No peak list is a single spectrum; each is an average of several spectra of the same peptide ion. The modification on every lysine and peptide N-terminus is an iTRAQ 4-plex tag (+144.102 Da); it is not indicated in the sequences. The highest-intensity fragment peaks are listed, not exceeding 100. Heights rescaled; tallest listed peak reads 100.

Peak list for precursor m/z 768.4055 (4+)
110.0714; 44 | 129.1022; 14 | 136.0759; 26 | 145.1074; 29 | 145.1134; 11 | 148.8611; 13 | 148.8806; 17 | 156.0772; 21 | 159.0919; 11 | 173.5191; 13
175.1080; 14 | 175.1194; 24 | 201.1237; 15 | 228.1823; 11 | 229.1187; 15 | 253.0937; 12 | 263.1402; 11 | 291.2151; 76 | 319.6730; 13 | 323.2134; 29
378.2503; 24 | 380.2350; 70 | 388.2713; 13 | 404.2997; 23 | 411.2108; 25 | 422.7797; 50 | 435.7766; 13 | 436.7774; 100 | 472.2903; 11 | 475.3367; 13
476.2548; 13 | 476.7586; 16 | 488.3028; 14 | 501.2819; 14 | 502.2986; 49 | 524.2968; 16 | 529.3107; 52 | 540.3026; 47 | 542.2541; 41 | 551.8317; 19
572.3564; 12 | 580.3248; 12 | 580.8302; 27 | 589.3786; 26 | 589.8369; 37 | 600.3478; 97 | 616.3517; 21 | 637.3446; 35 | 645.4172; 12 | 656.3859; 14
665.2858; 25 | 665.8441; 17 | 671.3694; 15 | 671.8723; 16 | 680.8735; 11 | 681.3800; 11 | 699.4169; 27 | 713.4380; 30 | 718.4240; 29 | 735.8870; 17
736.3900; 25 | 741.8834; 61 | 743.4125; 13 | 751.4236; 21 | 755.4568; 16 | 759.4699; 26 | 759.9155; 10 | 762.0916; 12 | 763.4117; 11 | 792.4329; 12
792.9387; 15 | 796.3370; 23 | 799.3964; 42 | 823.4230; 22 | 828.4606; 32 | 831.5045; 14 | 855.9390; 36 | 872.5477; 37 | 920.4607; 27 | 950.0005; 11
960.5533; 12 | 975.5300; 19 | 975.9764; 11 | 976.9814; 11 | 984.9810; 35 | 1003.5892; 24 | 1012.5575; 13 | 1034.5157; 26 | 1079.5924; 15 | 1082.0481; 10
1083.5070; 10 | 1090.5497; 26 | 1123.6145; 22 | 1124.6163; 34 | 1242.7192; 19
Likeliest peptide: KIDNLMVEELDGSKNEWGW[Oxidation]SK (99%)
Elemental formula: C125[13C]12H216N32[15N]4O41S | Calculated mass: 3069.5928 Da | Bonds covered: 14 of 20 | Protein's organism: Plasmodium falciparum | Order taken from the database: K1-D3, G12-E16
Fragment assignments: 145.1074 (cleaved tag); 159.0919 (imm W); 291.2151 (y1); 323.2134 (b3^2+); 378.2503 (y2); 380.2350 (b4^2+); 436.7774 (b5^2+); 502.2986 (b6^2+); 551.8317 (b7^2+); 580.3248 (y3); 616.3517 (b8^2+); 637.3446 (y4); 645.4172 (b3); 671.8723 (b9-H2O^2+); 680.8735 (b9^2+); 681.3800 (b9^2+ isotope); 741.8834 (y10^2+); 759.4699 (b4); 799.3964 (y11^2+); 823.4230 (y5); 855.9390 (y12^2+); 872.5477 (b5); 920.4607 (y13^2+); 975.9764 (y14-H2O^2+); 984.9810 (y14^2+); 1003.5892 (b6); 1034.5157 (y15^2+)

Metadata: The sample was taken from Plasmodium falciparum. These are HCD spectra.